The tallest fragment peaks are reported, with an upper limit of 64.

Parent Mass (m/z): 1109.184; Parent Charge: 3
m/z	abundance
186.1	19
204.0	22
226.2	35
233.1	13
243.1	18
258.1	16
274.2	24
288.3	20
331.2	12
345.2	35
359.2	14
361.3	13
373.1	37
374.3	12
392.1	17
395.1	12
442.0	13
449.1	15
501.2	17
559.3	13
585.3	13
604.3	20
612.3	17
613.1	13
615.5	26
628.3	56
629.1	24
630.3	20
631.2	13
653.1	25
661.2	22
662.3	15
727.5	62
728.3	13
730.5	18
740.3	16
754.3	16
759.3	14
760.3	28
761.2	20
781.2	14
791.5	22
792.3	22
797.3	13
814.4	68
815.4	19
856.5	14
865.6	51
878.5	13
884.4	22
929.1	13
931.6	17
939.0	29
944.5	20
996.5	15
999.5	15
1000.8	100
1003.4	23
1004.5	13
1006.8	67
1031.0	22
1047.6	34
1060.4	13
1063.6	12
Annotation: y2 +LR 288.3 | y3 +A 359.2 | y5 +AA 501.2 | y7 +PE 727.5 | y8 +S 814.4 | y10 +GE 1000.8 | y17++ 865.6 | y18++ +F 939.0 | y19++ +E 1003.4 | y20++ +L 1060.4 | b6 740.3 | b7 +G 797.3 | b8 +S 884.4 | b9 +Y 1047.6 | b10++ +C[+57.0215] 604.3 | y6-H2O 612.3 | y7 isotope 728.3 | y8 isotope 815.4
What it could be: {"[-17.0265]-QFRPPMGSYC[+57.0215]LEFPAGFIEDGESPEAAALR": "99%"}
Modified residues: cyclisation to pyroglutamate on the N-terminus and carbamidomethylation on C10
Elemental formula: C149H217N37O46S2
Calculated mass: 3324.5220 Da
Share of listed intensity explained: 37%
Bonds covered: 14 of 29
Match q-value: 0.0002
Neutral mass: 3324.530 Da

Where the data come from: In terms of species, the sample is from Mus musculus. Conditions of this sample: material: oncogene-expressing (E1A, HRas G12V) mouse embryonic fibroblasts; genotype: control shRNA (Renilla); medium: DMEM with 10% FBS. The digest was prepared with trypsin. Setup: Orbitrap Eclipse, HCD. Fragment tolerance: 0.5 m/z.